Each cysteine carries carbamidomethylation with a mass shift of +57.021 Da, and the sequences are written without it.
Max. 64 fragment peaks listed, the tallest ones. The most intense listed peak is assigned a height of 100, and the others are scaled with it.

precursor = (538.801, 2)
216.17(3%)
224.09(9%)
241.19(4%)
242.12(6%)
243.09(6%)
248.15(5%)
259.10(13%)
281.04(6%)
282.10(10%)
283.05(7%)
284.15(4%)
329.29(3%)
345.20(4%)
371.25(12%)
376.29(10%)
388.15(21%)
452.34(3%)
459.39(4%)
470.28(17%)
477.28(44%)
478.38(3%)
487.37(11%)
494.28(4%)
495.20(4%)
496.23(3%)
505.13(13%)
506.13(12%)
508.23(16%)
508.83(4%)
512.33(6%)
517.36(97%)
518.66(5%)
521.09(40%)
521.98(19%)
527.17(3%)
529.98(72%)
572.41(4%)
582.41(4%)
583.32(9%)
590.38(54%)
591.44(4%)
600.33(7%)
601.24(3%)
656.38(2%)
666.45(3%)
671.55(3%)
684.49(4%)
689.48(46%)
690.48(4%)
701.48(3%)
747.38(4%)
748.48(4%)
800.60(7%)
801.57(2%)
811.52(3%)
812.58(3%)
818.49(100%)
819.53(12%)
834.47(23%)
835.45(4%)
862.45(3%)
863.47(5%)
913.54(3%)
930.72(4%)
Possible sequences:
#1 SK(+43.01)EVLTQTK, very likely
#2 (+43.01)-SKEVLTQTK, long shot
The fragments leave the site open.
Mods: carbamylation on K2 | Chemical formula: C45H81N13O17 | Calculated mass: 1075.5873 Da | Protein: Ribosome-recycling factor (frr, P81101) | Location: 2-10 | Measured neutral mass: 1075.587 Da
What each peak is, assuming the first: b2-18 (241.19), b2-17 (242.12), y2 (248.15), b2 (259.10), y6^2 (345.20), b3-17 (371.25), y3 (376.29), b3 (388.15), b4-17 (470.28), y4 (477.28), y4 isotope (478.38), b4 (487.37), precursor-18^2 (529.98), b5-18 (582.41), b5-17 (583.32), y5 (590.38), y5 isotope (591.44), b5 (600.33), b5 isotope (601.24), y6 (689.48), y6 isotope (690.48), b6 (701.48), b7-18 (811.52), y7 (818.49), y7 isotope (819.53), b8-17 (913.54)

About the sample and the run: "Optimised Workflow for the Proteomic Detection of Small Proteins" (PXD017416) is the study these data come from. Organism: Bacillus subtilis subsp. subtilis str. 168. Sample details: strain: 168 trp+; material: cells; extract: Lys-C digest; method: LTQ Orbitrap Elite, CID. Fragmentation mode: CID. Fragment tolerance: 0.5 m/z.